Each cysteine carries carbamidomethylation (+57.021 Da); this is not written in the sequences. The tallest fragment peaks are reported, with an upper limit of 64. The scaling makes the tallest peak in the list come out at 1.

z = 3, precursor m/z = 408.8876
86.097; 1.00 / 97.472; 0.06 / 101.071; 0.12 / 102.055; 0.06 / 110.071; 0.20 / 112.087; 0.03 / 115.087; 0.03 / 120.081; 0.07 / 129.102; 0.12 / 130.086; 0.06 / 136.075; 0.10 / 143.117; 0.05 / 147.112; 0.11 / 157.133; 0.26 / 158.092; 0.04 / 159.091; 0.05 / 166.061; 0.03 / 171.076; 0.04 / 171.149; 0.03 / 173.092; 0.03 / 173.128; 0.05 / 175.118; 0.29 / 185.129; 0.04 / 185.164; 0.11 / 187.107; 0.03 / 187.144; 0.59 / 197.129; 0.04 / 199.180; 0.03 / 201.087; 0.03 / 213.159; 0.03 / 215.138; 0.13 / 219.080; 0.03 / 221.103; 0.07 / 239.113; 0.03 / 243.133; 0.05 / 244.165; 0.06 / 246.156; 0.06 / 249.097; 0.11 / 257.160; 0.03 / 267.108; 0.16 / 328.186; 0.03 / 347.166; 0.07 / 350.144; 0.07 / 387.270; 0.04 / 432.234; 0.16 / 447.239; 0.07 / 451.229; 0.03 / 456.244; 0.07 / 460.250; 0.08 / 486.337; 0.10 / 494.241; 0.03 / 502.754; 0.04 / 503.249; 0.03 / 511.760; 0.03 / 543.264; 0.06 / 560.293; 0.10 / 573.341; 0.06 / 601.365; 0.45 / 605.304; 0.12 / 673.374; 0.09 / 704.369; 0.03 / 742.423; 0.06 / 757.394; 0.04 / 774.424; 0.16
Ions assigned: 86.10: immonium L/I, 187.14: internal TL-CO, 175.12: y1, 157.13: a2, 110.07: immonium H, 774.42: y6, 267.11: internal EH, 432.23: y3, 215.14: internal TL, 101.07: immonium Q, 249.10: internal EH-H2O, 560.29: y4, 673.37: y5, 456.24: y7^2, 447.24: y7-H2O^2, 221.10: internal HT-H2O, 543.26: y4-NH3, 246.16: y2, 102.06: immonium E, 159.09: immonium W, 243.13: internal IE, 197.13: internal TL-H2O, 185.13: b2, 757.39: y6-NH3, 158.09: y1-NH3, 239.11: internal HT, 112.09: immonium R-NH3, 451.23: b4, 511.76: y8-H2O^2
Interpretation: AIEHTLQWAR
Posterior probability: 0.98
Lower-ranked matches: n/a
Modifications: none; Cleavages seen: 8 of 9; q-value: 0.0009; Precursor neutral mass: 1223.641 Da; Cleavage: one end was not made by the enzyme; Stretches of unproven order: A1-I2

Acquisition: Organism of origin: Mus musculus. Recorded for this sample: genotype: wild type. Protein digestion was performed with trypsin. The spectra come from Q Exactive Plus, and fragmentation was by HCD.